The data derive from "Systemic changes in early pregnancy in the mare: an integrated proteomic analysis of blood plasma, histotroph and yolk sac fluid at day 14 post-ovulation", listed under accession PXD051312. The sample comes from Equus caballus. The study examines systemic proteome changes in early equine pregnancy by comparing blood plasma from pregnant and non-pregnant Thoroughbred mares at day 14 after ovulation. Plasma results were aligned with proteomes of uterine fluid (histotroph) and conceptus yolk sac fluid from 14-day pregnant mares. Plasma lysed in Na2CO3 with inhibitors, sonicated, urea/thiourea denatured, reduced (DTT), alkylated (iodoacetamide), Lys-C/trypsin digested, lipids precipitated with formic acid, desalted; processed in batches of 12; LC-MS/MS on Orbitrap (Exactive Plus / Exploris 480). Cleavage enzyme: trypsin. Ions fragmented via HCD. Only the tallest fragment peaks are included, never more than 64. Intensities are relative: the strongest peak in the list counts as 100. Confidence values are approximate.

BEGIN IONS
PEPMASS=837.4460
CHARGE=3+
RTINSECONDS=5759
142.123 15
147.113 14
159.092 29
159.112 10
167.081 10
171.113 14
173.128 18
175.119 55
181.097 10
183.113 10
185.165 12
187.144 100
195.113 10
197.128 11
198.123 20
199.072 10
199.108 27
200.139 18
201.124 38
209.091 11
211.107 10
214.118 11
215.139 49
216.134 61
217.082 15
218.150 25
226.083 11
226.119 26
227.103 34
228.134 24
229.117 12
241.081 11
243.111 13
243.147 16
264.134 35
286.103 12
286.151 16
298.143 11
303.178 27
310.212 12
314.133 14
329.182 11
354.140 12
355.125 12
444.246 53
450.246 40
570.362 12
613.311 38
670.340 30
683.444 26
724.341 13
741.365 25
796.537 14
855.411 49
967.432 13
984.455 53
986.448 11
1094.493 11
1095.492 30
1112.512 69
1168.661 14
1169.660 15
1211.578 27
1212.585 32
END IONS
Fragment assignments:
175.119,y1+ +R
303.178,y2+ +Q
450.246,y3+ +F
613.311,y4+ +Y
741.365,y5+ +Q
855.411,y6+ +N
984.455,y7+ +E
1112.512,y8+ +Q
1211.578,y9+ +V
215.139,b2+ +IT
570.362,b5+ +INK
683.444,b6+ +I
796.537,b7+ +L
286.151,y2-NH3+
724.341,y5-NH3+
967.432,y7-NH3+
1094.493,y8-H2O+
1095.492,y8-NH3+
197.128,b2-H2O+
310.212,b3-H2O+
1168.661,b11-H2O+
187.144,a2+
173.128,int(LS-CO)
183.113,int(LS-H2O)
199.072,int(SE-H2O)
200.139,int(IN-CO)
201.124,int(LS)
217.082,int(SE)
228.134,int(IN)
243.111,int(NQ)
243.147,int(NK)
329.182,int(TIN)
1169.660,b11-H2O+ 13C
1212.585,y9+ 13C
Possible sequences:
1. ITINKILSSESLVQENQYFQR | 0.99
Chemical formula: C111H180N30O36
Monoisotopic mass: 2509.3177 Da
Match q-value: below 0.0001
Source protein: Peptidyl arginine deiminase 2 (PADI2, F6ZCA4)
Protein positions: 526-546
Observed mass: 2509.316 Da